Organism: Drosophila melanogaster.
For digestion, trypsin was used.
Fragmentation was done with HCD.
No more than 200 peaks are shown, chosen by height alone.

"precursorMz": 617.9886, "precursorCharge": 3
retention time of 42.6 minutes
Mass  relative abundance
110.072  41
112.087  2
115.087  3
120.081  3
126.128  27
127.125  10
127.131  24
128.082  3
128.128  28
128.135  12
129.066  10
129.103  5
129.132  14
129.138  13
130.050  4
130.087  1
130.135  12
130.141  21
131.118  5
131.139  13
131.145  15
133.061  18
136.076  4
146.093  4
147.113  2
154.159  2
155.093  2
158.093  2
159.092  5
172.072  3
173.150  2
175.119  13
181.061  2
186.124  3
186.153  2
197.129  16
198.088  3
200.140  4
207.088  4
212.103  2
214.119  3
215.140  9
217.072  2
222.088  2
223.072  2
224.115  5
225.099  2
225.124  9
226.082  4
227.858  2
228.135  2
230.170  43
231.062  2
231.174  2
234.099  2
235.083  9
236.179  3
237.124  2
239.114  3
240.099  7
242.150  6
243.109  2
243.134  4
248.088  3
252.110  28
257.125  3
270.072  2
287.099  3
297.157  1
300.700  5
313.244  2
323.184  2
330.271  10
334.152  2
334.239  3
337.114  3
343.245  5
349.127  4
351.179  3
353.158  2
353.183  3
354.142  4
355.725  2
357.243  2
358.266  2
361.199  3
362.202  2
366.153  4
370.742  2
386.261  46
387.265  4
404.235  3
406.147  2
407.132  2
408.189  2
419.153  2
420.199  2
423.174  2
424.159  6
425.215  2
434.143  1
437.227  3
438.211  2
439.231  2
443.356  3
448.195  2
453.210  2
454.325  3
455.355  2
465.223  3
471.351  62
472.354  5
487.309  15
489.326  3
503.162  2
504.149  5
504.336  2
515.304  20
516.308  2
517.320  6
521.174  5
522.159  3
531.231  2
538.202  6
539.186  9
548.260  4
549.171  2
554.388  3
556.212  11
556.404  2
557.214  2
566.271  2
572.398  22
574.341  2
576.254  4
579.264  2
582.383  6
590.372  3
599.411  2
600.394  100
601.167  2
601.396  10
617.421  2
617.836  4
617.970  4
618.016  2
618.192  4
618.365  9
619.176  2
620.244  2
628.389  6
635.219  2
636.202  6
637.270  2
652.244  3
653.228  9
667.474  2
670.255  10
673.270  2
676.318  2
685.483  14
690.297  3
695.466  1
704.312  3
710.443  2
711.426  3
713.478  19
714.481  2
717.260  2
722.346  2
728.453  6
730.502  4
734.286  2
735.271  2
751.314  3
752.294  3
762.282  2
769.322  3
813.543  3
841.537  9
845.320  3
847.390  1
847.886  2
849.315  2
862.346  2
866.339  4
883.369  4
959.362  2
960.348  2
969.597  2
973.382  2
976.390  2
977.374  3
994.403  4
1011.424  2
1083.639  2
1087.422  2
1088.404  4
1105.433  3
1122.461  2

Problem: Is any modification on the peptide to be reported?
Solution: Yes. Reportable: a TMT 6/10/11-plex tag on K2.

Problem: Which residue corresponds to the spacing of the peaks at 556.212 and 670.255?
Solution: Subtraction gives 114.043, which matches the residue mass of asparagine (N) (114.043).

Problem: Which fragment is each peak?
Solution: 133.061 is y1 +N, 248.088 is y2 +D, 419.153 is y4 +NG, 556.212 is y5 +H, 670.255 is y6 +N, 769.322 is y7 +V, 883.369 is y8 +N, 1011.424 is y9 +Q, 471.351 is b2 +LK(+229.16), 236.179 is b2^2, 600.394 is b3 +E, 300.700 is b3^2, 713.478 is b4 +L, 357.243 is b4^2, 841.537 is b5 +Q, 969.597 is b6 +Q, 1083.639 is b7 +N, 231.062 is y2-17, 287.099 is y3-18, 538.202 is y5-18, 539.186 is y5-17, 652.244 is y6-18, 653.228 is y6-17, 751.314 is y7-18, 752.294 is y7-17, 866.339 is y8-17, 994.403 is y9-17, 1122.461 is y10-17, 454.325 is b2-17, 582.383 is b3-18, 695.466 is b4-18, 443.356 is a2, 572.398 is a3, 685.483 is a4, 813.543 is a5, 172.072 is internal NG, 186.124 is internal NV-28, 214.119 is internal NV, 215.140 is internal EL-28, 224.115 is internal NH-28, 225.124 is internal EL-18, 242.150 is internal LQ, 243.109 is internal QN, 243.134 is internal EL, 252.110 is internal NH, 257.125 is internal QQ, 351.179 is internal VNH, 366.153 is internal NHN, 423.174 is internal NHNG, 424.159 is internal HNGD, 465.223 is internal NVNH, 487.309 is internal K(+229.16)E, 728.453 is internal K(+229.16)ELQ, 110.072 is immonium H, 230.170 is intact tag, 126.128 is reporter ion, 127.125 is reporter ion, 127.131 is reporter ion, 128.128 is reporter ion, 128.135 is reporter ion, 129.132 is reporter ion, 129.138 is reporter ion, 130.135 is reporter ion, 130.141 is reporter ion, 131.139 is reporter ion, 131.145 is reporter ion, 231.174 is intact tag+i, 472.354 is b2+i, 557.214 is y5+i, 601.396 is b3+i, 714.481 is b4+i

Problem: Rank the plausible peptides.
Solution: LK(+229.16)ELQQNVNHNGDN
Match probability: 99%

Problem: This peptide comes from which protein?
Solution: Eukaryotic translation initiation factor 4H (eIF4H1, X2JC79), residues 375 to 388; it is shared, with other genes numbering 2.

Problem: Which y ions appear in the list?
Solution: y1, y2, y4, y5, y6, y7, y8 and y9.

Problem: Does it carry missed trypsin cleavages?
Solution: missed=1; after K2.

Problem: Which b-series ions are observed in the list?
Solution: b2, b3, b4, b5, b6 and b7.